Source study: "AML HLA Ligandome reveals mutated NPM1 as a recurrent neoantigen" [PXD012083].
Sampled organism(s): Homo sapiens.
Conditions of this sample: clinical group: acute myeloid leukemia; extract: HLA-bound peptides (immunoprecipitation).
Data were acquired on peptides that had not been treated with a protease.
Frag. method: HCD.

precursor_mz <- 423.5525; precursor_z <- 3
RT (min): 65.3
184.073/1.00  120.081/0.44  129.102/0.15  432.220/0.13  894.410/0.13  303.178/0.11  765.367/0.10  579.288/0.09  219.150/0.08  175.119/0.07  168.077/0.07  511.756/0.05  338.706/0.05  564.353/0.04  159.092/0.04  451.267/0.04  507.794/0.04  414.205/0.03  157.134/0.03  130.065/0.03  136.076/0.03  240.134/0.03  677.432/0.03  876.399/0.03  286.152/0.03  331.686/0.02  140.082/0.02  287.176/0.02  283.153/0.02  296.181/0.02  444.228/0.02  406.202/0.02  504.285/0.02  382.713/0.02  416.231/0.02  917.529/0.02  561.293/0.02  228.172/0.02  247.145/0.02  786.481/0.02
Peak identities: {"175.119": "y1 +R", "303.178": "y2 +Q", "432.220": "y3 +E", "579.288": "y4 +F", "765.367": "y5 +W", "894.410": "y6 +E", "511.756": "y7++ +K", "561.293": "y8++ +V", "247.145": "b2 +FV", "504.285": "b4 +KE", "286.152": "y2-NH3", "414.205": "y3-H2O", "876.399": "y6-H2O", "219.150": "a2", "228.172": "VK internal", "120.081": "F immonium", "159.092": "W immonium"}
ID: FVKEWFEQR, probability 0.99
Theoretical neutral mass: 1267.6350 Da | Bond coverage: 8 of 8 | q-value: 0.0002 | Protein: Zinc finger E-box-binding homeobox 2 (ZEB2, O60315) | Stretches of unproven order: none